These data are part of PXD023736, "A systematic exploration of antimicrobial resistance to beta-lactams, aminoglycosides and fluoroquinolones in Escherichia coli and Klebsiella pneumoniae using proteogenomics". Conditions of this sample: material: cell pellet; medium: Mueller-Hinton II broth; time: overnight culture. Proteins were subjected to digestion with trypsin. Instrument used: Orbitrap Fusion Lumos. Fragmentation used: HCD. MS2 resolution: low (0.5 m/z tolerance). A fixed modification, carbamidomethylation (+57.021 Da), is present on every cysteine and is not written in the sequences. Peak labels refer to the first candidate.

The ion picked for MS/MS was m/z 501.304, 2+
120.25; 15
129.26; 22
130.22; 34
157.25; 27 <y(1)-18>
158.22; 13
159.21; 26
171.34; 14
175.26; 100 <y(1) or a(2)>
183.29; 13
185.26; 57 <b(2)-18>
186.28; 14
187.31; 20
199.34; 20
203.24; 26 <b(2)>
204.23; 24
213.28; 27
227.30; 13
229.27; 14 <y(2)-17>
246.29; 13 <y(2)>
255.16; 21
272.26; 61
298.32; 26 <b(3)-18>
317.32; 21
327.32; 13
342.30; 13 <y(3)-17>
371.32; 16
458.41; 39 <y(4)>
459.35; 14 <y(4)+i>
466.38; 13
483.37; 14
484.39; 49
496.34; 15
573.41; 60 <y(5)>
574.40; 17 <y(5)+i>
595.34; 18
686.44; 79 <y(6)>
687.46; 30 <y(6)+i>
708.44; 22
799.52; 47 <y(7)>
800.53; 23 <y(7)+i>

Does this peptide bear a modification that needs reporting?
No modifications to list.

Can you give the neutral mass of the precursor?
Take the m/z, subtract 1.00728, multiply what remains by 2, and you get 1000.593 Da.

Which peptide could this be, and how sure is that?
#1 TTILDVLAR (prob. 0.99)

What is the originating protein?
Citrate lyase acyl carrier protein (citD, P69331), residues 47 to 55.

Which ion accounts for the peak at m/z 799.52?
The ion observed at m/z 799.52 is y(7). It represents the last 7 residues (ILDVLAR), charge 1+.

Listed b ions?
b2.